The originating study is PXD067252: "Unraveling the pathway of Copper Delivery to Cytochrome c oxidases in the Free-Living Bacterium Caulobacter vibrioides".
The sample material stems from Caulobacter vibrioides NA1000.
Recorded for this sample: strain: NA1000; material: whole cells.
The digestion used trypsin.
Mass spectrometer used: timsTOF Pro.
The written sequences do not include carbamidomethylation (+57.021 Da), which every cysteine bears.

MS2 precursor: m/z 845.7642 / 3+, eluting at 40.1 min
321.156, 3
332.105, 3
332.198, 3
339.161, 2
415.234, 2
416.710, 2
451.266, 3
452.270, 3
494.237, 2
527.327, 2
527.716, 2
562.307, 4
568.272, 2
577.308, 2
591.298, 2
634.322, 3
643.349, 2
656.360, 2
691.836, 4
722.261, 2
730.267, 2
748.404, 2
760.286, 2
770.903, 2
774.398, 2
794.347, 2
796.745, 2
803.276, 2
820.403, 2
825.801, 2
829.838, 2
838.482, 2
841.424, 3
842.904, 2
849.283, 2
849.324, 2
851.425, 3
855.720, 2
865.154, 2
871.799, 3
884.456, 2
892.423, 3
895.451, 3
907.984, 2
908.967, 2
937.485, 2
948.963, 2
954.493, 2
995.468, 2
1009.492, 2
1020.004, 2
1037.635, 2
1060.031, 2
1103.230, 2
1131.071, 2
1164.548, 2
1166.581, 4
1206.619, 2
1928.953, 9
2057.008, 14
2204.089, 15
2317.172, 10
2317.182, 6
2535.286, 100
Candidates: {"FALFQNIYRPGESQHLDMIAGK": 0.90}
Modified residues: none; Molecular formula: C115H175N31O32S; Monoisotopic mass: 2534.2740 Da; Error: -1.3 ppm; Backbone bonds with an ion: 11 of 21; Protein: HAD family hydrolase (CCNA_02548, A0A0H3CA24); Taxon: Caulobacter vibrioides; Residues the ladder does not order: N6-I7, Y8-R9, P10-Q14, H15-L16, D17-I19, G21-K22
Matched peaks: b(3)+ 332.198 | int QHLD 494.237 | b(9)++ 577.308 | y(6)+ 634.322 | y(13)++ 691.836 | y(21)+++ 796.745 | y(15)-NH3++ 842.904 | y(15)++ 851.425 | y(8)+ 884.456 | y(18)-H2O++ 1020.004 | b(19)++ 1131.071 | b(20)++ 1166.581 | y(17)+ 1928.953 | y(18)+ 2057.008 | y(19)+ 2204.089 | y(20)+ 2317.172 | parent+ 2535.286